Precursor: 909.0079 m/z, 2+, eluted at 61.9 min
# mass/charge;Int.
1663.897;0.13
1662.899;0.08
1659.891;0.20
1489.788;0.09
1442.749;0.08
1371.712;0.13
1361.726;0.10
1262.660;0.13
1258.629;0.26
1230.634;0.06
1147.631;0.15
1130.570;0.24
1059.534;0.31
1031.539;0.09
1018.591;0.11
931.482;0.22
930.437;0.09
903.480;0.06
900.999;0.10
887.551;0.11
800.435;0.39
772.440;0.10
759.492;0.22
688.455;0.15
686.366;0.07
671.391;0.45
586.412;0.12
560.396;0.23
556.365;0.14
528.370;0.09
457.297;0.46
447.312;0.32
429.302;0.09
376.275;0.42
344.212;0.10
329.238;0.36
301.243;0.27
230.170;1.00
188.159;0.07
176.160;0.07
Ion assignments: y1 +K(+229.16) = 376.275, y3 +PL = 586.412, b1 +(+229.16)-N = 344.212, b2 +I = 457.297, b4 +ND = 686.366, b6 +ED = 930.437, a2 = 429.302, cleaved tag = 230.170
Top hit: (+229.16)-NINDEDLTSPLK(+229.16)
Assignment confidence: 0.99
Chemical formula: C73[13C]8H135N17[15N]2O27 | Theoretical neutral mass: 1815.9984 Da | Error: +1.6 ppm | Intensity explained: 30% | Cleavages seen: 6 of 11 | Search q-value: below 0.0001 | Observed mass: 1816.001 Da | Order taken from the database: N3-D4, E5-D6, L7-S9, P10-L11

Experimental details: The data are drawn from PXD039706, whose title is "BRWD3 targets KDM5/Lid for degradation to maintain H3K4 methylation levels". Sample from Drosophila melanogaster. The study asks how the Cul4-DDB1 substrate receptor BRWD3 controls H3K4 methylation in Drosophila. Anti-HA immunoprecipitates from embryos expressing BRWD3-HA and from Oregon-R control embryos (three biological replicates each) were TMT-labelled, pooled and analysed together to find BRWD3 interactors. The protein sample was treated with trypsin for digestion. Instrument: Orbitrap Fusion, HCD.